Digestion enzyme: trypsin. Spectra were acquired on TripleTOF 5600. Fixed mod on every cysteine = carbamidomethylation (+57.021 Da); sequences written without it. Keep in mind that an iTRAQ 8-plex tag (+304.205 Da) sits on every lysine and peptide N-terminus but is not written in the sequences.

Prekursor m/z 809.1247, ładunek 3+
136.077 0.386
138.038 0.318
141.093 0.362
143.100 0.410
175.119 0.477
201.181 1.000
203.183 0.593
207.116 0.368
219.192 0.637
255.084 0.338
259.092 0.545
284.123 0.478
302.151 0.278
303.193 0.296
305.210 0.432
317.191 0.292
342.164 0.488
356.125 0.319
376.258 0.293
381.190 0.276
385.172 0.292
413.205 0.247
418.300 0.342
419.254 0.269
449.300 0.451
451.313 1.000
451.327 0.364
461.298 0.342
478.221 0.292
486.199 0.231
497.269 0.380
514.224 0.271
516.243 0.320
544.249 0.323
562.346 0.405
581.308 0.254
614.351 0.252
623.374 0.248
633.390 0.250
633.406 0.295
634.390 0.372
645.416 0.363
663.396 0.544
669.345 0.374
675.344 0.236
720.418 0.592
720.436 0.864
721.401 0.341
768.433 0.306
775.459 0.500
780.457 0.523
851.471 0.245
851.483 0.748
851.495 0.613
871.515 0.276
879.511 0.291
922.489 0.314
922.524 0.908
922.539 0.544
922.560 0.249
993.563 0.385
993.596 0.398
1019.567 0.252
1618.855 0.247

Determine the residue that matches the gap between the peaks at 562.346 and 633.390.
The gap equals 71.044 and corresponds to alanine (A), which has a residue mass of 71.037.

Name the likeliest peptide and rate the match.
  GVTAFAAAVSGEINLPGDK (prob. 99%)

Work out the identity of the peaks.
451.313 y1, 922.524 b7, 851.495 b6, 720.418 y4, 780.457 b5, 305.210 intact tag, 562.346 b3, 993.563 b8, 461.298 b2, 633.390 b4, 623.374 y3

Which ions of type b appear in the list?
b2, b3, b4, b5, b6, b7 and b8.